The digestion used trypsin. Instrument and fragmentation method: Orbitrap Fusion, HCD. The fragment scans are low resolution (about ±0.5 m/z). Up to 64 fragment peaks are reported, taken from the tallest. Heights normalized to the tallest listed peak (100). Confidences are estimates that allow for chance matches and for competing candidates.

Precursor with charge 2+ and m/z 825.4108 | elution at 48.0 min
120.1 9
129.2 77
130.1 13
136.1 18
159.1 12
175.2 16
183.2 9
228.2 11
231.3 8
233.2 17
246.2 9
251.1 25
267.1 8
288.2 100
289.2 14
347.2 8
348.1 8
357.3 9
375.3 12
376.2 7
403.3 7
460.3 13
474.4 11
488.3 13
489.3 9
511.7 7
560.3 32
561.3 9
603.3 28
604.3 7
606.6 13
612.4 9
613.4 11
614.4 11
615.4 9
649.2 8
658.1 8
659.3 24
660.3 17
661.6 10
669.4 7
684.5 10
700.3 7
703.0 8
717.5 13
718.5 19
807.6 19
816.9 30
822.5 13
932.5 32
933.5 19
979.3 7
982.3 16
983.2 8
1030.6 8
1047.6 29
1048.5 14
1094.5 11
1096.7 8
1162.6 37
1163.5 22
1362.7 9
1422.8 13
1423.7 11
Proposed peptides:
* KVFLDDSQNEADIR	99%
Modifications: none
Elemental formula: C70H112N20O26
Monoisotopic mass: 1648.8057 Da
Precursor mass error: +0.8 ppm
Explained intensity: 45%
Precursor neutral mass: 1648.807 Da
Matched peaks:
120.1 9 immonium F
129.2 77 unassigned
130.1 13 unassigned
136.1 18 unassigned
159.1 12 unassigned
175.2 16 y1
183.2 9 unassigned
228.2 11 b2
231.3 8 unassigned
233.2 17 unassigned
246.2 9 unassigned
251.1 25 unassigned
267.1 8 unassigned
288.2 100 y2
289.2 14 unassigned
347.2 8 a3
348.1 8 unassigned
357.3 9 b3-H2O
375.3 12 b3
376.2 7 unassigned
403.3 7 y3
460.3 13 a4
474.4 11 y4
488.3 13 b4
489.3 9 unassigned
511.7 7 unassigned
560.3 32 unassigned
561.3 9 unassigned
603.3 28 y5 or b5
604.3 7 unassigned
606.6 13 unassigned
612.4 9 unassigned
613.4 11 unassigned
614.4 11 unassigned
615.4 9 unassigned
649.2 8 unassigned
658.1 8 unassigned
659.3 24 unassigned
660.3 17 unassigned
661.6 10 unassigned
669.4 7 unassigned
684.5 10 unassigned
700.3 7 unassigned
703.0 8 y12-H2O^2
717.5 13 y6
718.5 19 b6
807.6 19 unassigned
816.9 30 precursor-H2O^2
822.5 13 unassigned
932.5 32 y8
933.5 19 unassigned
979.3 7 unassigned
982.3 16 unassigned
983.2 8 unassigned
1030.6 8 unassigned
1047.6 29 b9 or y9
1048.5 14 unassigned
1094.5 11 unassigned
1096.7 8 unassigned
1162.6 37 y10
1163.5 22 y10 isotope
1362.7 9 b12
1422.8 13 y12
1423.7 11 y12 isotope